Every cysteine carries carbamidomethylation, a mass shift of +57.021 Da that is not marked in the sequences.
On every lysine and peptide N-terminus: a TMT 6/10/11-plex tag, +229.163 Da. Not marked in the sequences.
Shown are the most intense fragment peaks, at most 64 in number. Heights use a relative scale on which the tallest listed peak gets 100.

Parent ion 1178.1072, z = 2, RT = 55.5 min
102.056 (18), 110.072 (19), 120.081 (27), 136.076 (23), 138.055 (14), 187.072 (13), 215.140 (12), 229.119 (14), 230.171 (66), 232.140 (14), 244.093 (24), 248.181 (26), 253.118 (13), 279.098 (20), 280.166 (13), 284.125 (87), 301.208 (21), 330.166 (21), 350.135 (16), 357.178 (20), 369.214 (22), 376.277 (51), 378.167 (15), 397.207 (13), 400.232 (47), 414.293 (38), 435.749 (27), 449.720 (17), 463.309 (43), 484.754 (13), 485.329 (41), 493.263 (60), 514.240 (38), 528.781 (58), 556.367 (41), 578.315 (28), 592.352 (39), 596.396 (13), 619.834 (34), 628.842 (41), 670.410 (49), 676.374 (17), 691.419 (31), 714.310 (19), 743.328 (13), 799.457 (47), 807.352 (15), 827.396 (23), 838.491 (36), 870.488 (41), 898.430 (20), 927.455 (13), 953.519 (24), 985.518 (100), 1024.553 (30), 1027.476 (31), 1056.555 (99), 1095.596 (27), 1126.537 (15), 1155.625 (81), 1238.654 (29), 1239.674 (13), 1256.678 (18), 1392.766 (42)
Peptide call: AIAANEADAVTLDAGLVYDAY, 0.99
Modified residues: only the fixed ones; Calculated monoisotopic mass: 2354.1845 Da; Error: +6.5 ppm; Intensity explained: 41%; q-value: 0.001; Measured neutral mass: 2354.200 Da; Peptide ends: one end was not made by the enzyme; Order not shown by the fragments: L12-D19, A20-Y21
Peak annotations: 253.118: y2; 301.208: b1; 414.293: b2; 485.329: b3; 556.367: b4; 670.410: b5; 799.457: b6; 870.488: b7; 985.518: b8; 1056.555: b9; 1155.625: b10; 1256.678: b11; 350.135: y3-H2O; 1238.654: b11-H2O; 244.093: internal DAG; 330.166: internal TLD; 357.178: internal ADAV; 378.167: internal VYD; 102.056: imm(E); 136.076: imm(Y); 230.171: cleaved tag

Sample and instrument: Sample: Homo sapiens. Experimental condition: run type: fraction series; material: synovial tissue; mixed groups: rheumatoid arthritis pools and osteoarthritis pools; extract: high pH reversed-phase peptide fraction. The digest was prepared with trypsin. MS instrument: Q Exactive | fragmentation: HCD.